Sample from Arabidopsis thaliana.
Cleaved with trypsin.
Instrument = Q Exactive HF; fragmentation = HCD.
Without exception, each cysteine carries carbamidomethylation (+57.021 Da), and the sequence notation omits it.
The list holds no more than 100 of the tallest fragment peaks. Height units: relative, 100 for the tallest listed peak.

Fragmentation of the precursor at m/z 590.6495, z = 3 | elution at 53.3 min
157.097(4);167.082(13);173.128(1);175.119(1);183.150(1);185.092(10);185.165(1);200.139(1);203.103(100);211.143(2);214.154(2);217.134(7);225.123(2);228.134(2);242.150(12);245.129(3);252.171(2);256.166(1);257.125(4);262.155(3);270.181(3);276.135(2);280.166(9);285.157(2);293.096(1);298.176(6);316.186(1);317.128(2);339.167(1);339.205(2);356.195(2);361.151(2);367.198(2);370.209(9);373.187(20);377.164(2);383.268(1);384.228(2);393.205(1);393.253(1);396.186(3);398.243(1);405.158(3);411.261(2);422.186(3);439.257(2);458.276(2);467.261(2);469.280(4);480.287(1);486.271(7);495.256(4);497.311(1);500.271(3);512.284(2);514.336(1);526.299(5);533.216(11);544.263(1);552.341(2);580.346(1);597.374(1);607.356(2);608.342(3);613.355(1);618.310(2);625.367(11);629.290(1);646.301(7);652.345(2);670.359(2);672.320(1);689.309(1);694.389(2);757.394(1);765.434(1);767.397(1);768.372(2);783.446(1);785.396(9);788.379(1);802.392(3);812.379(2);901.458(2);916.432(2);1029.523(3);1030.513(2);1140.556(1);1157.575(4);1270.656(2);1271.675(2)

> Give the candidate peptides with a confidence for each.
IQQVGVCPFQIPSIPS, probability 99%

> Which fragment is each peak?
203.103 is y2 | 316.186 is y3 | 500.271 is y5 | 613.355 is y6 | 242.150 is b2 | 370.209 is b3 | 469.280 is b4 | 526.299 is b5 | 625.367 is b6 | 785.396 is b7 | 1029.523 is b9 | 1157.575 is b10 | 1270.656 is b11 | 185.092 is y2-H2O | 298.176 is y3-H2O | 225.123 is b2-NH3 | 607.356 is b6-H2O | 608.342 is b6-NH3 | 768.372 is b7-NH3 | 1140.556 is b10-NH3 | 214.154 is a2 | 597.374 is a6 | 157.097 is int. VG | 183.150 is int. IP-CO | 200.139 is int. QV-CO | 211.143 is int. IP | 217.134 is int. PF-CO | 228.134 is int. QV | 245.129 is int. PF | 256.166 is int. VGV | 257.125 is int. QQ | 276.135 is int. FQ | 285.157 is int. QVG | 317.128 is int. GVC | 339.205 is int. QIP | 356.195 is int. QQV | 373.187 is int. PFQ | 405.158 is int. CPF | 411.261 is int. IPSI | 486.271 is int. PFQI | 533.216 is int. CPFQ | 670.359 is int. PFQIPS

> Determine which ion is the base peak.
Ion y2 is the peak at m/z 203.103: the last 2 residues (PS), charge 1+.

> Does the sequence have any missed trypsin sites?
No.

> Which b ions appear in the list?
b2, b3, b4, b5, b6, b7, b9, b10 and b11.